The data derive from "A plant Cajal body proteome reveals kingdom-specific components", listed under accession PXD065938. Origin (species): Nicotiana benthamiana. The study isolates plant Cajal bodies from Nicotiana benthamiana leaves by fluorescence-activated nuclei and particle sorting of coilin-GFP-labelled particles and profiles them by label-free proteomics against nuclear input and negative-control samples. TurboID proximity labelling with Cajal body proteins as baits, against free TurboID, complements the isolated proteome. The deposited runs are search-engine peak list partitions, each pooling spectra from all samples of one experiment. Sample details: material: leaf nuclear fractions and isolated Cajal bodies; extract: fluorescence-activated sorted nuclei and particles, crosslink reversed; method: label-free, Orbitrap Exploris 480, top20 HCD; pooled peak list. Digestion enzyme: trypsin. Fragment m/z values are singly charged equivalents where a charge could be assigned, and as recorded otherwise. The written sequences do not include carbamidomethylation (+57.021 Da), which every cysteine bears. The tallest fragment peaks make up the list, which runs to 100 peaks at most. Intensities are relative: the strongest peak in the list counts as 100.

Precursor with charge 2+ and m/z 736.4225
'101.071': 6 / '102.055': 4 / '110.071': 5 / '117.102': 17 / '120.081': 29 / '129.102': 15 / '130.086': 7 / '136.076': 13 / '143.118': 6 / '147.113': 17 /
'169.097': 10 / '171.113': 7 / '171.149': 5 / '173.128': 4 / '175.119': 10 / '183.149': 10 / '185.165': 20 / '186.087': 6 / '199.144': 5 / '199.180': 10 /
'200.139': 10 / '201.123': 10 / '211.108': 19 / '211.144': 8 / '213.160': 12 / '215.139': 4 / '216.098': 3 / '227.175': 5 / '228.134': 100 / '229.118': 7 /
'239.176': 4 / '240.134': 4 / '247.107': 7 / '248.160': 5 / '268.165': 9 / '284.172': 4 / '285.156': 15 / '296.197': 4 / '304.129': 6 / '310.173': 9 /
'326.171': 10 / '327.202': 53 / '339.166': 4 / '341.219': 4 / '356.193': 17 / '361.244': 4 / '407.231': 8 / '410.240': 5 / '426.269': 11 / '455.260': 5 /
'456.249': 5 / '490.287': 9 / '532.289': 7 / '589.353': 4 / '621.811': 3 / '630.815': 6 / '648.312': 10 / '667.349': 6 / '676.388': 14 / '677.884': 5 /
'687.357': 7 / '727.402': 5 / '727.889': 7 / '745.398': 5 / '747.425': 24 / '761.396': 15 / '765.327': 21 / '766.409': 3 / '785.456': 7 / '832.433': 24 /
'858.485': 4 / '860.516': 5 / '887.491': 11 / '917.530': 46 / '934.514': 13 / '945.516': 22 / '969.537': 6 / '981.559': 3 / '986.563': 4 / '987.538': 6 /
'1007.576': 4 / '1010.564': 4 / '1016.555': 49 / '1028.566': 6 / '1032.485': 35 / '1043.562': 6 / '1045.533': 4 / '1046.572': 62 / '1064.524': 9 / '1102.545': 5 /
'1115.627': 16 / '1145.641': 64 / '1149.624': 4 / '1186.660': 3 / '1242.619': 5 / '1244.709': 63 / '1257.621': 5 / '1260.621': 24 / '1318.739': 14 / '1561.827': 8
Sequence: VQVVEGIASVELTK, probability 0.99
Mods: none | Chemical formula: C65H114N16O22 | Calculated mass: 1470.8294 Da | Matched intensity: 48% | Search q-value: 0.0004 | Measured neutral mass: 1470.830 Da
Peak identities:
147.11	y1 +K
248.16	y2 +T
361.24	y3 +L
490.29	y4 +E
589.35	y5 +V
676.39	y6 +S
747.43	y7 +A
860.52	y8 +I
917.53	y9 +G
1046.57	y10 +E
1145.64	y11 +V
1244.71	y12 +V
228.13	b2 +VQ
327.20	b3 +V
426.27	b4 +V
129.10	y1-H2O
130.09	y1-NH3
1028.57	y10-H2O
677.88	y13-H2O(2+)
211.11	b2-NH3
310.17	b3-NH3
200.14	a2
143.12	internal GI-CO
171.11	internal GI
171.15	internal VV-CO
199.14	internal VV
201.12	internal VE-CO
215.14	internal LT
229.12	internal VE
101.07	immonium Q
102.06	immonium E